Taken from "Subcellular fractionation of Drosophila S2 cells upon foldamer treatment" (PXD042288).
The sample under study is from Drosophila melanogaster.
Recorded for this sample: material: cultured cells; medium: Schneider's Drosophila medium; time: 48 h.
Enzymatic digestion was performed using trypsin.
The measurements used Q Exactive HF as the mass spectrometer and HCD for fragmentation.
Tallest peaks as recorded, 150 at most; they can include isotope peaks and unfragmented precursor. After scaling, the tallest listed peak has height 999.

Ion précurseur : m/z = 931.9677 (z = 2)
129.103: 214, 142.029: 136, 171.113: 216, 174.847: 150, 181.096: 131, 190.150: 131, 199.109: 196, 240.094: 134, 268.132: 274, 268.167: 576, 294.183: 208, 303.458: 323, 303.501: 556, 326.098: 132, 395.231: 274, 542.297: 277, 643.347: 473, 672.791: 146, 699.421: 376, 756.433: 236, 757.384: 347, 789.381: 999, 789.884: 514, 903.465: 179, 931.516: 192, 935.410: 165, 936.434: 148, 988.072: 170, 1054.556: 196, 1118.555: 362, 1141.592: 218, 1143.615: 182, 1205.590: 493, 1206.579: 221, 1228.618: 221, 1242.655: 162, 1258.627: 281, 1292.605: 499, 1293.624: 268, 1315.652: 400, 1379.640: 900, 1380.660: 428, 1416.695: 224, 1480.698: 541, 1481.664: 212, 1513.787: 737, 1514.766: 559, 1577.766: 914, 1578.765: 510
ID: ATLPTSSSSQM[Oxidation]ITFTFK (confidence 99%)
Modifications: oxidation on M11; Mass error: +4.1 ppm; Intensity explained: 63%; Backbone bonds with an ion: 12 of 16; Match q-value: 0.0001; Source protein: AT28824p (Pgm2a, Q86NU8); Protein's organism: Drosophila melanogaster; Neutral mass: 1861.921 Da
Assignments:
- 294.183: y2
- 395.231: y3
- 542.297: y4
- 643.347: y5
- 756.433: y6
- 903.465: y7
- 1118.555: y9
- 1205.590: y10
- 1292.605: y11
- 1379.640: y12
- 1480.698: y13
- 1577.766: y14
- 789.381: y14++
- 129.103: y1-H2O
- 1054.556: y9-CH4SO
- 1141.592: y10-CH4SO
- 1228.618: y11-CH4SO
- 1315.652: y12-CH4SO
- 1416.695: y13-CH4SO
- 757.384: y14-CH4SO++
- 268.167: b3-H2O
- 171.113: int. PT-CO
- 181.096: int. PT-H2O
- 199.109: int. PT
- 789.884: y14++ M+1
- 1578.765: y14 M+1